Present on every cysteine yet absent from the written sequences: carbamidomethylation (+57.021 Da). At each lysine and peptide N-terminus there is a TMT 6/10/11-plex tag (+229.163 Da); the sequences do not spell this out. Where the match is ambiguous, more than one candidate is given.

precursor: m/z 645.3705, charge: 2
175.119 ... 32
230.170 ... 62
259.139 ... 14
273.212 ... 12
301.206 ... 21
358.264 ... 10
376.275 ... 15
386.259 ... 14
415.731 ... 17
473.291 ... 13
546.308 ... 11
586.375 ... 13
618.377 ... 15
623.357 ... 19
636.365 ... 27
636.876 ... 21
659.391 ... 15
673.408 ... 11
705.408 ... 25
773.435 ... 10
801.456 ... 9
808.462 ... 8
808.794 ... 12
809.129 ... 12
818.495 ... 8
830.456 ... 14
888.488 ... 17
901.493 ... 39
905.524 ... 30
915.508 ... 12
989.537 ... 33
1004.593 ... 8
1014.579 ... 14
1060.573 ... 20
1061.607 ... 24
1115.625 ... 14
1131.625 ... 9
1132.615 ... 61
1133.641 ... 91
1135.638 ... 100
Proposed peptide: ATSGINGALTR
Match probability: 0.99
Mods: only the fixed ones
Elemental formula: C51[13C]4H97N16[15N]O18
Monoisotopic mass: 1288.7302 Da
Matched intensity: 38%
Bonds covered: 10 of 10
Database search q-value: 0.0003
Protein match: fumarate reductase (NADH) (CTHT_0054940, G0SBV6)
Location: 45-55
Species: Chaetomium thermophilum
Observed mass: 1288.726 Da
Fragment ions: 175.119: y1 | 230.170: whole tag | 259.139: y2-NH3 | 273.212: a1 | 301.206: b1 | 546.308: b4 | 636.365: p-H2O(2+) | 659.391: b5 | 773.435: b6 | 801.456: y8 | 830.456: b7 | 888.488: y9 | 901.493: b8 | 989.537: y10 | 1014.579: b9 | 1115.625: b10
Another precursor seems to contribute: GVSLSGGQK (2+), giving 376.275: y1 | 386.259: b2 | 473.291: b3 | 586.375: b4 | 618.377: y4 | 673.408: b5 | 705.408: y5 | 818.495: y6 | 905.524: y7 | 915.508: b8 | 1004.593: y8

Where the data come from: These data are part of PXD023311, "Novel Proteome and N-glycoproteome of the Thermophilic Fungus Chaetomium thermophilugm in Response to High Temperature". The sample was prepared from Thermochaetoides thermophila. Sample conditions: strain: CGMCC 3.17990; material: mycelium; medium: CCM medium; time: 3 days growth; temperature: 30, 50 and 55 °C mixed in one TMT set; fraction: 17. The protein sample was treated with trypsin for digestion. For these measurements the instrument was Q Exactive Plus and fragmentation was done by HCD.